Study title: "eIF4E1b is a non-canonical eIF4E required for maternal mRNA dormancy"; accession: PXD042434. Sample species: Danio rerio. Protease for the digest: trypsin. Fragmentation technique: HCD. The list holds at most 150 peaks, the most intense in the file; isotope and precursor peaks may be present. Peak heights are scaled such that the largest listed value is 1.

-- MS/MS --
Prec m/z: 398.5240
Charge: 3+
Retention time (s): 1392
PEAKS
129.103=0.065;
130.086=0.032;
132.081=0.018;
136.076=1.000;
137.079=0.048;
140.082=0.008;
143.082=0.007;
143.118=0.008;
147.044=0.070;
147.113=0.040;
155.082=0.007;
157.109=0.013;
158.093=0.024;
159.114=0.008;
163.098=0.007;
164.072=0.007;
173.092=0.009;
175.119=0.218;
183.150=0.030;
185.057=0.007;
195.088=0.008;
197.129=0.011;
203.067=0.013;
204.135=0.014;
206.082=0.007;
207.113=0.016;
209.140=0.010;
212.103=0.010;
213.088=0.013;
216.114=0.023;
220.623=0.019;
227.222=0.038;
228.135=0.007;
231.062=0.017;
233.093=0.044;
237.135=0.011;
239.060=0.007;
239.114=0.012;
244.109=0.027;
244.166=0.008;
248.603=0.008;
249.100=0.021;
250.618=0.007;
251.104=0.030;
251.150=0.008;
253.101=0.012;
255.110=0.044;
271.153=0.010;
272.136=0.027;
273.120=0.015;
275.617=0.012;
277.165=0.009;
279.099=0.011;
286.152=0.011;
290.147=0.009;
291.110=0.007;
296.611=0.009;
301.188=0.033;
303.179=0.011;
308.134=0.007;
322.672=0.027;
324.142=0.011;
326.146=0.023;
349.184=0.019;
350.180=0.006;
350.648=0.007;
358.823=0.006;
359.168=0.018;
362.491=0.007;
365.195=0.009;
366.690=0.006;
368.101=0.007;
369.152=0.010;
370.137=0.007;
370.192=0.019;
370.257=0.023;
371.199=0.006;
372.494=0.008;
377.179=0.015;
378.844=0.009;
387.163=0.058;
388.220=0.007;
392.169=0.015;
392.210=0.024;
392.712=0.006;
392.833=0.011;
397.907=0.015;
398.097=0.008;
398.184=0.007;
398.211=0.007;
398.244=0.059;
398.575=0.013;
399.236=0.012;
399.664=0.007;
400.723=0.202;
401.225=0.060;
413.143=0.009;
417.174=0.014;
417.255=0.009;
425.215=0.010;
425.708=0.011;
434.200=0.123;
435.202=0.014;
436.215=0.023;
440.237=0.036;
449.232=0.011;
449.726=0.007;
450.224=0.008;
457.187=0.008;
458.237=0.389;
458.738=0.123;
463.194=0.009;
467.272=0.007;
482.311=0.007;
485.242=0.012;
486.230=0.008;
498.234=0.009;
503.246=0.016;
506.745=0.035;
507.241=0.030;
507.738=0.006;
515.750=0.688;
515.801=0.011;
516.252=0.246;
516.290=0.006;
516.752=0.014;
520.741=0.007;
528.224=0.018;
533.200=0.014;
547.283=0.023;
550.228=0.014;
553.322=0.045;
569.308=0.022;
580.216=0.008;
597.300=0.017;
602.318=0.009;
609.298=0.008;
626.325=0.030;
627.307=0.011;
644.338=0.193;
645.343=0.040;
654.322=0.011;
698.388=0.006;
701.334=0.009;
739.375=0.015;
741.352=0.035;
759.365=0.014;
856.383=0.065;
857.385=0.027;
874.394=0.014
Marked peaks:
* 175.119 = y1 +R
* 290.147 = y2 +D
* 377.179 = y3 +S
* 434.200 = y4 +G
* 547.283 = y5 +I
* 644.338 = y6 +P
* 322.672 = y6 2+
* 400.723 = y7 2+ +R
* 458.237 = y8 2+ +D
* 515.750 = y9 2+ +D
* 279.099 = b2 +YD
* 550.228 = b4 +DR
* 275.617 = b4 2+
* 324.142 = b5 2+ +P
* 157.109 = y1-H2O
* 158.093 = y1-NH3
* 272.136 = y2-H2O
* 273.120 = y2-NH3
* 359.168 = y3-H2O
* 417.174 = y4-NH3
* 626.325 = y6-H2O
* 627.307 = y6-NH3
* 392.210 = y7-NH3 2+
* 449.232 = y8-H2O 2+
* 449.726 = y8-NH3 2+
* 506.745 = y9-H2O 2+
* 533.200 = b4-NH3
* 251.104 = a2
* 185.057 = int SD-H2O
* 203.067 = int SD
* 231.062 = int DD
* 387.163 = int DDR
* 136.076 = imm. Y
* 137.079 = imm. Y 13C
* 392.712 = y7-NH3 2+ 13C
* 401.225 = y7 2+ 13C
* 435.202 = y4 13C
* 458.738 = y8 2+ 13C
* 516.252 = y9 2+ 13C
* 516.752 = y9 2+ 13C2
* 645.343 = y6 13C
Possible peptides:
1. YDDRPIGSDR 99%
Share of listed intensity explained: 69%
From protein: U1 small nuclear ribonucleoprotein 70 kDa (snrnp70, Q6DRE8)
Protein's organism: Danio rerio
Measured neutral mass: 1192.550 Da
Order taken from the database: none